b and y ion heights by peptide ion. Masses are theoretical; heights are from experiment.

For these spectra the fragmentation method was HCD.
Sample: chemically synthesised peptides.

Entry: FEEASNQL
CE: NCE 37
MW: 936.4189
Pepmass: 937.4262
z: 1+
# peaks
    132.102 (3) "y(1)"
    260.160 (7) "y(2)"
    277.118 (100) "b(2)"
    374.203 (1) "y(3)"
    406.161 (38) "b(3)"
    477.198 (7) "b(4)"
    564.230 (2) "b(5)"
    678.273 (1) "b(6)"

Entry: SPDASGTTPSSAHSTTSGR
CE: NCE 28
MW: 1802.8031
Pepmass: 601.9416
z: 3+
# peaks
    185.092 (17) "b(2)"
    300.119 (35) "b(3)"
    371.156 (26) "b(4)"
    373.183 (5) "y(7)^2"
    458.188 (16) "b(5)"
    515.210 (6) "b(6)"
    521.268 (6) "y(5)"
    544.260 (51) "y(11)^2"
    594.784 (19) "y(12)^2"
    598.763 (5) "b(13)^2"
    608.300 (13) "y(6)"
    616.257 (4) "b(7)"
    645.308 (15) "y(13)^2"
    673.818 (67) "y(14)^2"
    717.334 (100) "y(15)^2"
    745.359 (12) "y(7)"
    752.853 (50) "y(16)^2"
    810.366 (56) "y(17)^2"
    1087.513 (14) "y(11)"

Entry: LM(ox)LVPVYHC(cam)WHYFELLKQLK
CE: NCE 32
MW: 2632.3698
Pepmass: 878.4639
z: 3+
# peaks
    147.113 (8) "y(1)"
    260.197 (10) "y(2)"
    261.127 (97) "b(2)"
    374.211 (100) "b(3)"
    388.255 (12) "y(3)"
    473.279 (16) "b(4)"
    516.350 (8) "y(4)"
    629.434 (3) "y(5)"
    742.519 (3) "y(6)"
    901.464 (8) "y(13)^2"
    982.996 (4) "y(14)^2"
    1018.630 (4) "y(8)"
    1081.056 (75) "y(16)^2"
    1130.590 (4) "y(17)^2"
    1181.693 (8) "y(9)"
    1318.752 (3) "y(10)"

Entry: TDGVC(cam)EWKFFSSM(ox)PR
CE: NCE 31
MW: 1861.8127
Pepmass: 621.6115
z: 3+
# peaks
    175.119 (4) "y(1)"
    217.082 (59) "b(2)"
    272.172 (14) "y(2)"
    274.103 (49) "b(3)"
    370.673 (2) "y(6)^2"
    373.172 (8) "b(4)"
    506.239 (16) "y(4)"
    508.255 (16) "y(8)^2"
    593.271 (51) "y(5)"
    601.295 (18) "y(9)^2"
    662.245 (3) "b(6)"
    665.816 (6) "y(10)^2"
    740.340 (50) "y(6)"
    745.831 (92) "y(11)^2"
    795.366 (10) "y(12)^2"
    823.876 (100) "y(13)^2"
    848.324 (3) "b(7)"
    881.390 (35) "y(14)^2"
    887.408 (65) "y(7)"
    976.419 (2) "b(8)"
    1015.503 (19) "y(8)"
    1123.488 (3) "b(9)"
    1201.582 (11) "y(9)"
    1330.625 (3) "y(10)"

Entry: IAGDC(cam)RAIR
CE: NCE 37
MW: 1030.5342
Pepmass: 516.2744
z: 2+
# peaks
    175.119 (50) "y(1)"
    185.128 (10) "b(2)"
    288.203 (3) "y(2)"
    338.190 (100) "y(5)^2"
    357.177 (2) "b(4)"
    359.240 (7) "y(3)"
    395.703 (2) "y(6)^2"
    424.214 (6) "y(7)^2"
    459.732 (21) "y(8)^2"
    673.309 (5) "b(6)"
    744.346 (10) "b(7)"
    847.420 (2) "y(7)"
    857.430 (6) "b(8)"
    918.457 (2) "y(8)"

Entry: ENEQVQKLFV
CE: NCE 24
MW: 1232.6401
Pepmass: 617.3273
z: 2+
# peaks
    118.086 (15) "y(1)"
    244.093 (12) "b(2)"
    265.155 (78) "y(2)"
    373.135 (9) "b(3)"
    378.239 (5) "y(3)"
    428.712 (14) "b(7)^2"
    485.254 (35) "b(8)^2"
    501.194 (9) "b(4)"
    506.334 (23) "y(4)"
    558.788 (21) "b(9)^2"
    600.262 (15) "b(5)"
    634.392 (35) "y(5)"
    728.321 (14) "b(6)"
    733.461 (22) "y(6)"
    856.416 (23) "b(7)"
    861.519 (15) "y(7)"
    969.500 (100) "b(8)"
    990.562 (14) "y(8)"
    1116.568 (18) "b(9)"

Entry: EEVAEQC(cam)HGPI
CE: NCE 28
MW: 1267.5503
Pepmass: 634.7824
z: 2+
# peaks
    229.155 (6) "y(2)"
    259.092 (57) "b(2)"
    286.176 (4) "y(3)"
    356.166 (2) "y(6)^2"
    358.161 (16) "b(3)"
    420.687 (3) "y(7)^2"
    423.235 (15) "y(4)"
    429.198 (5) "b(4)"
    456.206 (12) "y(8)^2"
    505.740 (16) "y(9)^2"
    558.241 (2) "b(5)"
    570.261 (1) "y(10)^2"
    583.266 (23) "y(5)"
    711.324 (30) "y(6)"
    840.367 (55) "y(7)"
    911.404 (100) "y(8)"
    983.389 (1) "b(8)"
    1010.472 (39) "y(9)"
    1040.410 (3) "b(9)"
    1139.515 (1) "y(10)"

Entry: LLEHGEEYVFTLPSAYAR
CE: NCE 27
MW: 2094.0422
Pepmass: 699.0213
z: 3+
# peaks
    175.119 (2) "y(1)"
    227.175 (1) "b(2)"
    246.156 (1) "y(2)"
    247.142 (1) "b(4)^2"
    332.674 (20) "y(6)^2"
    389.216 (3) "y(7)^2"
    409.219 (1) "y(3)"
    480.257 (3) "y(4)"
    486.227 (4) "b(8)^2"
    493.277 (1) "b(4)"
    513.274 (1) "y(9)^2"
    535.761 (5) "b(9)^2"
    550.298 (1) "b(5)"
    567.289 (6) "y(5)"
    609.295 (2) "b(10)^2"
    659.819 (6) "b(11)^2"
    664.341 (100) "y(6)"
    679.341 (1) "b(6)"
    716.361 (1) "b(12)^2"
    777.425 (7) "y(7)"
    808.384 (3) "b(7)"
    878.473 (12) "y(8)"
    971.447 (15) "b(8)"
    1025.542 (6) "y(9)"
    1070.515 (18) "b(9)"
    1124.610 (1) "y(10)"
    1217.584 (3) "b(10)"
    1318.631 (4) "b(11)"
    1431.715 (1) "b(12)"

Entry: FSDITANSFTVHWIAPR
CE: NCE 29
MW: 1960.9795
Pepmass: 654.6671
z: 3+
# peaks
    175.119 (6) "y(1)"
    235.108 (26) "b(2)"
    272.172 (17) "y(2)"
    343.209 (32) "y(3)"
    350.135 (60) "b(3)"
    390.219 (8) "y(6)^2"
    456.293 (15) "y(4)"
    463.219 (3) "b(4)"
    490.277 (6) "y(8)^2"
    563.811 (11) "y(9)^2"
    607.327 (19) "y(10)^2"
    642.372 (31) "y(5)"
    664.349 (42) "y(11)^2"
    699.867 (58) "y(12)^2"
    750.391 (100) "y(13)^2"
    779.431 (40) "y(6)"
    806.933 (20) "y(14)^2"
    864.447 (37) "y(15)^2"
    878.500 (15) "y(7)"
    907.963 (22) "y(16)^2"
    979.547 (29) "y(8)"
    1126.616 (13) "y(9)"
    1213.648 (10) "y(10)"
    1327.691 (9) "y(11)"
    1398.728 (3) "y(12)"

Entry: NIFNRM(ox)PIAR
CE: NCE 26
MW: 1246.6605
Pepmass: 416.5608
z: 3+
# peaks
    175.119 (1) "y(1)"
    228.134 (6) "b(2)"
    228.650 (1) "y(4)^2"
    246.156 (2) "y(2)"
    323.177 (1) "b(5)^2"
    359.240 (1) "y(3)"
    375.203 (1) "b(3)"
    380.218 (1) "y(6)^2"
    437.240 (12) "y(7)^2"
    456.293 (7) "y(4)"
    501.763 (1) "b(8)^2"
    510.774 (100) "y(8)^2"
    567.316 (5) "y(9)^2"
    603.328 (1) "y(5)"

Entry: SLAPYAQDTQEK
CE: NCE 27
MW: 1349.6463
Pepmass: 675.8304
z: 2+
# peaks
    147.113 (1) "y(1)"
    201.123 (31) "b(2)"
    272.160 (11) "b(3)"
    276.155 (1) "y(2)"
    369.213 (1) "b(4)"
    374.677 (1) "y(6)^2"
    404.214 (1) "y(3)"
    410.196 (1) "y(7)^2"
    491.727 (2) "y(8)^2"
    505.262 (4) "y(4)"
    540.254 (100) "y(9)^2"
    575.772 (30) "y(10)^2"
    603.314 (1) "b(6)"
    620.289 (4) "y(5)"
    632.314 (1) "y(11)^2"
    748.347 (6) "y(6)"
    819.384 (15) "y(7)"
    982.448 (9) "y(8)"
    1075.505 (1) "b(10)"
    1079.500 (35) "y(9)"
    1150.537 (7) "y(10)"
    1204.548 (1) "b(11)"

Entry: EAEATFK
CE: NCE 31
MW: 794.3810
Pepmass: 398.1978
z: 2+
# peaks
    147.113 (100) "y(1)"
    201.087 (16) "b(2)"
    294.181 (63) "y(2)"
    395.229 (50) "y(3)"
    466.266 (56) "y(4)"
    595.309 (39) "y(5)"
    666.346 (10) "y(6)"

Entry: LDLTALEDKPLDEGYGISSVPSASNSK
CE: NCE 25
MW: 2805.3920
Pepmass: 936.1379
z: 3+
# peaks
    147.113 (2) "y(1)"
    229.118 (4) "b(2)"
    342.202 (5) "b(3)"
    345.674 (7) "y(7)^2"
    348.188 (1) "y(3)"
    435.220 (5) "y(4)"
    443.250 (6) "b(4)"
    506.257 (2) "y(5)"
    514.287 (12) "b(5)"
    593.289 (3) "y(6)"
    627.371 (8) "b(6)"
    648.825 (2) "y(13)^2"
    690.342 (100) "y(7)"
    727.375 (3) "b(13)^2"
    741.857 (2) "y(15)^2"
    755.885 (7) "b(14)^2"
    789.410 (16) "y(8)"
    837.417 (6) "b(15)^2"
    865.928 (20) "b(16)^2"
    876.442 (23) "y(9)"
    904.439 (5) "y(18)^2"
    922.470 (9) "b(17)^2"
    963.474 (54) "y(10)"
    965.986 (3) "b(18)^2"
    968.487 (6) "y(19)^2"
    999.536 (4) "b(9)"
    1026.000 (2) "y(20)^2"
    1076.558 (6) "y(11)"
    1090.521 (4) "y(21)^2"
    1133.580 (17) "y(12)"
    1147.063 (5) "y(22)^2"
    1182.582 (4) "y(23)^2"
    1209.672 (3) "b(11)"
    1289.648 (5) "y(25)^2"
    1324.699 (4) "b(12)"
    1453.742 (3) "b(13)"
    1510.764 (4) "b(14)"
    1673.827 (3) "b(15)"
    1730.848 (2) "b(16)"